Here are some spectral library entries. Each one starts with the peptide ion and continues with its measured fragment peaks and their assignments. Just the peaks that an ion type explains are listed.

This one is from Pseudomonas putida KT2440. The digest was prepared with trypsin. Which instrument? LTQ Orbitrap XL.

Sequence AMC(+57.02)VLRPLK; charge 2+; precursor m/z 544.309
1) 84.08 ... 131 "immonium K-NH3"
2) 86.10 ... 526 "immonium L/I"
3) 129.10 ... 143 "y1-H2O"
4) 130.09 ... 135 "y1-NH3"
5) 133.04 ... 486 "immonium C(cam)"
6) 147.11 ... 374 "y1"
7) 175.09 ... 978 "a2"
8) 203.08 ... 244 "b2"
9) 357.25 ... 62 "y3"
10) 363.11 ... 308 "b3"
11) 443.27 ... 708 "y7²⁺"
12) 508.79 ... 267 "y8²⁺"
13) 513.35 ... 139 "y4"
14) 626.43 ... 537 "y5"
15) 725.50 ... 616 "y6"
16) 885.53 ... 1000 "y7"
Assignment confidence: near certain, 99%